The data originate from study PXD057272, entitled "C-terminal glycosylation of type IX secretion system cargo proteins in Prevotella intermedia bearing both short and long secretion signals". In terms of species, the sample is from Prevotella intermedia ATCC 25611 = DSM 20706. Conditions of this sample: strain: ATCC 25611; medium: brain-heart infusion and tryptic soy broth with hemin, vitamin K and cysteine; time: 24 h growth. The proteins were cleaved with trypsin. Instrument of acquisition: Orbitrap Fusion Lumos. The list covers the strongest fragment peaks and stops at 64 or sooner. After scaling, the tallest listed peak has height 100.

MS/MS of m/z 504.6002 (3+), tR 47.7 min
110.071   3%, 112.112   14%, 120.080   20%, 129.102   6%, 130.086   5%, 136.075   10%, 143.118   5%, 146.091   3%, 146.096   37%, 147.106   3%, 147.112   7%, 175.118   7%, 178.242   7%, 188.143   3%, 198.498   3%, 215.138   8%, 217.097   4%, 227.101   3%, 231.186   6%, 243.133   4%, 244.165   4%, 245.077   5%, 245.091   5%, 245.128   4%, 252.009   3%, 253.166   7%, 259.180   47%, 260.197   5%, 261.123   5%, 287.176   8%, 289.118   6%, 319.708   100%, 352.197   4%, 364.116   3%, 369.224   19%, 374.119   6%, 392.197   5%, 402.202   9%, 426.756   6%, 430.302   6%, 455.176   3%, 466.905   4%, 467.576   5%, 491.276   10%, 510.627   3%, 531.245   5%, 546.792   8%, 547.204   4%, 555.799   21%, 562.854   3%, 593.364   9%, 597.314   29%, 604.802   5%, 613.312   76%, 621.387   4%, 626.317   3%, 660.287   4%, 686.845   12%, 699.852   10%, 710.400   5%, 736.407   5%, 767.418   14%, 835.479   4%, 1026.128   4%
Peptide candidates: {"[+26.0157]-IFDEEVDLRPPR": 0.90}
Monoisotopic mass: 1510.7780 Da; Precursor mass error: +0.5 ppm; Intensity explained: 60%; Bonds covered: 8 of 11; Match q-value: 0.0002
Marked peaks: y1 175.118; y3 369.224; y5++ 319.708; y7++ 426.756; y8++ 491.276; y9++ 555.799; y10++ 613.312; y11++ 686.845; b2 287.176; b3 402.202; b4 531.245; b5 660.287; y3-NH3 352.197; y5-NH3 621.387; y6-NH3 736.407; y7-NH3 835.479; y9-H2O++ 546.792; y10-NH3++ 604.802; a1 112.112; a2 259.180; int(DE) 245.077; int(DEE) 374.119; immonium F 120.080